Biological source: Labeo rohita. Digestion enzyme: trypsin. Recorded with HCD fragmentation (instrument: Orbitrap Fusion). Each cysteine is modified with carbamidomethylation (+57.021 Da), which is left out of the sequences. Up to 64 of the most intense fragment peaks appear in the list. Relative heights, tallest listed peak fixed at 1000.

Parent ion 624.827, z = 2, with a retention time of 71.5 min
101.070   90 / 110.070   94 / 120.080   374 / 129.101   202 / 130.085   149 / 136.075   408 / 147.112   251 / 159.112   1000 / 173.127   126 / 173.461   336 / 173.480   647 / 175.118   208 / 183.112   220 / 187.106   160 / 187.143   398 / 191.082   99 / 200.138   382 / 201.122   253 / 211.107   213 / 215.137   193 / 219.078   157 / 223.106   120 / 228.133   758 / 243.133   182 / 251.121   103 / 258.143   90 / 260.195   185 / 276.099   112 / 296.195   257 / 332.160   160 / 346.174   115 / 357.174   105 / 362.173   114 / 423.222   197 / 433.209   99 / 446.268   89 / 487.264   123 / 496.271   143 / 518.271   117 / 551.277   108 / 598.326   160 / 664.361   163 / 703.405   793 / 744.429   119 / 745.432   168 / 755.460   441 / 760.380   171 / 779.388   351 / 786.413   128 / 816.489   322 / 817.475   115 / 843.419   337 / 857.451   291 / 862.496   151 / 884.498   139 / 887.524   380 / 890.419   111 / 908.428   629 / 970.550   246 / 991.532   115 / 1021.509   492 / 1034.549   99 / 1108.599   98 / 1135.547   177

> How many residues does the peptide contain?
The peptide has 10 residues.

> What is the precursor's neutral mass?
1247.639 Da. Working: subtract the proton mass 1.00728 from the m/z, then multiply by 2.

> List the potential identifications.
LNIEDLQFEK [confident]

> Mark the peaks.
228.133 (b2), 908.428 (y7), 1021.509 (y8), 200.138 (a2), 120.080 (Imm-F), 779.388 (y6), 147.112 (y1), 211.107 (b2-NH3), 129.101 (y1-H2O), 423.222 (y3), 1135.547 (y9), 664.361 (y5), 130.085 (y1-NH3), 890.419 (y7-H2O), 551.277 (y4), 357.174 (int NIE), 101.070 (Imm-Q), 258.143 (y2-H2O)

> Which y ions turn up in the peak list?
y1, y3, y4, y5, y6, y7, y8 and y9.

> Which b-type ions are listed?
b2.

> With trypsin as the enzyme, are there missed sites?
No.

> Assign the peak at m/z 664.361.
m/z 664.361 is due to y5, that is, the last 5 residues (LQFEK), charge 1+.